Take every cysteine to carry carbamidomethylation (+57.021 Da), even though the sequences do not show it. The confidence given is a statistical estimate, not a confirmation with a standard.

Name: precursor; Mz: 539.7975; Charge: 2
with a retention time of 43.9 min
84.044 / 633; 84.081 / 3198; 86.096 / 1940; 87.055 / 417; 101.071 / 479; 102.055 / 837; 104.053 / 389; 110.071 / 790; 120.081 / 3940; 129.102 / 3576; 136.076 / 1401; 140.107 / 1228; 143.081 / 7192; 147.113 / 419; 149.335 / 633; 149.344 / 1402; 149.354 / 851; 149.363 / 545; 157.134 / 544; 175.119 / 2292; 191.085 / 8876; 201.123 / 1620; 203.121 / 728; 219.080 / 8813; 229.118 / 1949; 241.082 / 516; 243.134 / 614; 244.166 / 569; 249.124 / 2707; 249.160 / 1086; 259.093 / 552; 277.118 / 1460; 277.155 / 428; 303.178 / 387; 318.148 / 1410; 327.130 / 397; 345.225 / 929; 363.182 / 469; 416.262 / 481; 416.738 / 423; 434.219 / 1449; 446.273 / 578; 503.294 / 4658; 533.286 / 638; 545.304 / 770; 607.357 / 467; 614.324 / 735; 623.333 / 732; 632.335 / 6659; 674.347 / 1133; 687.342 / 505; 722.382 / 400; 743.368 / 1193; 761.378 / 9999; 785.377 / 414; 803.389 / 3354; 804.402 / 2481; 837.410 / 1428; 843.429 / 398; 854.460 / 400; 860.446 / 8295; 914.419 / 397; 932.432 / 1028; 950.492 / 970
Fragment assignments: 175.12 -> y1+ +R | 607.36 -> y4+ +TK(prop)F | 722.38 -> y5+ +D | 837.41 -> y6+ +D | 950.49 -> y7+ +L | 84.08 -> imm(K-NH3) | 86.10 -> imm(L/I) | 120.08 -> imm(F)
Sequence: KLDDTK(prop)FR
Est. probability: 40%
Alternative assignments: nothing close
Measured neutral mass: 1077.580 Da

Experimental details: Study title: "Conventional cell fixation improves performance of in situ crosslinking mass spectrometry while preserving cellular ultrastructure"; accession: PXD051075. Organisms in this study: Escherichia coli and Homo sapiens. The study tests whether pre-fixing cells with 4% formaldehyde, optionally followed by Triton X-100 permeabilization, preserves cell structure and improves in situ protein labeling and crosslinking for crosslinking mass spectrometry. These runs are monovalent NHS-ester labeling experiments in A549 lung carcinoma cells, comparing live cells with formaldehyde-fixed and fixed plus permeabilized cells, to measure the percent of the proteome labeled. Sample details: strain: A549; material: cells; treatment: 4% formaldehyde fixation; dose: 1 mM labeling reagent; time: 30 min labeling; medium: Ham's F-12K with 10% FBS. Protein digestion was performed with trypsin. Fragmentation: HCD; instrument: Orbitrap Eclipse.